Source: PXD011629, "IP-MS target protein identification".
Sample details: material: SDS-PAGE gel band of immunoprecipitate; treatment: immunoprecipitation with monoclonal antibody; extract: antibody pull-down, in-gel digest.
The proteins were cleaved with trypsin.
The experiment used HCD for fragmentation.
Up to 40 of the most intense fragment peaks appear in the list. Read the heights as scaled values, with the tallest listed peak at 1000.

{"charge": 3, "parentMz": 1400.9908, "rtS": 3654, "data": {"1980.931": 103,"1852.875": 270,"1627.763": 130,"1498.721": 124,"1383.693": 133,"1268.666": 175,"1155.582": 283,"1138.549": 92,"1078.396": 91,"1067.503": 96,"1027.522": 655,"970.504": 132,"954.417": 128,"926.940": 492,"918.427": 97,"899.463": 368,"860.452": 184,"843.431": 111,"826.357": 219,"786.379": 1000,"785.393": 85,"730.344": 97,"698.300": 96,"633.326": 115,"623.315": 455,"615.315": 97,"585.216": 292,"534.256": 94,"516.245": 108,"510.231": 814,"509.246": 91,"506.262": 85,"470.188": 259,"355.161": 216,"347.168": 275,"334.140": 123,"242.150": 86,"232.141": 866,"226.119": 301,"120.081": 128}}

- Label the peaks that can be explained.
  232.141 (y(2) +GR), 347.168 (y(3) +N(deam)), 510.231 (y(4) +Y), 623.315 (y(5) +I), 786.379 (y(6) +Y), 899.463 (y(7) +I), 970.504 (y(8) +A), 1027.522 (y(9) +G), 1155.582 (y(10) +Q), 1268.666 (y(11) +L), 1383.693 (y(12) +D), 1498.721 (y(13) +D), 1627.763 (y(14) +E), 1852.875 (y(16) +PQ), 926.940 (y(16)++), 1980.931 (y(18) +GA), 334.140 (b(3) +FGE), 534.256 (b(5) +SI), 633.326 (b(6) +V), 860.452 (b(8) +NL), 1138.549 (y(10)-NH3), 918.427 (y(16)-NH3++), 516.245 (b(5)-H2O), 615.315 (b(6)-H2O), 730.344 (b(7)-NH3), 843.431 (b(8)-NH3), 506.262 (a(5)), 226.119 (internal PQ), 242.150 (internal LQ), 355.161 (internal PQE), 470.188 (internal PQED), 585.216 (internal PQEDD), 698.300 (internal PQEDDL), 120.081 (imm. F)

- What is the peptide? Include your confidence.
  FGESIVNLGDIDNDGFEDVAIGAPQEDDLQGAIYIYN(deam)GR, 0.99

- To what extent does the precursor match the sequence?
  The theoretical value, m/z 1400.9889, yields a relative error of +1.4 ppm.

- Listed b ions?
  b3, b5, b6 and b8.

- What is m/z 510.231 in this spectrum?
  m/z 510.231 is due to y(4), that is, the last 4 residues (YNGR), charge 1+.